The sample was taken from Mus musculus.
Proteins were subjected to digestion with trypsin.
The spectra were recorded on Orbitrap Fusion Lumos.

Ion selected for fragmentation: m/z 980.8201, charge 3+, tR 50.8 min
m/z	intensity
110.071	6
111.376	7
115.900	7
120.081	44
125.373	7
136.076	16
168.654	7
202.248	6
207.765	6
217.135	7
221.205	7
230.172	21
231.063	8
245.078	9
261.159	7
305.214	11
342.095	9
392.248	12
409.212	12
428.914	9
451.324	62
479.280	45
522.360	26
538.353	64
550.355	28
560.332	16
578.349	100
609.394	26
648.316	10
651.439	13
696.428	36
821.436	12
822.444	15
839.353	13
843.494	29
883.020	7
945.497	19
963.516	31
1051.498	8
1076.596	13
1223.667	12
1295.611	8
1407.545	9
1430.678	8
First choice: [+304.2071]-SSVPSGGSLFGDDEDDDLFSSAK[+304.2071]
Estimated probability: 0.99
Mods: a TMTpro tag on the N-terminus and a TMTpro tag on K23 | Formula: C114[13C]14H196N26[15N]4O48 | Monoisotopic mass: 2939.4169 Da | Precursor error: +7.3 ppm | Bond coverage: 11 of 22 | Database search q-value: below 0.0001 | Protein's organism: Mus musculus
Fragment matches:
  451.32 y1
  522.36 y2
  609.39 y3
  696.43 y4
  843.49 y5
  392.25 b1
  479.28 b2
  578.35 b3
  963.52 b8
  1076.60 b9
  1223.67 b10
  560.33 b3-H2O
  945.50 b8-H2O
  550.36 a3
  231.06 int(DD)
  245.08 int(DE)
  261.16 int(LF)
  120.08 imm F
  305.21 tag ion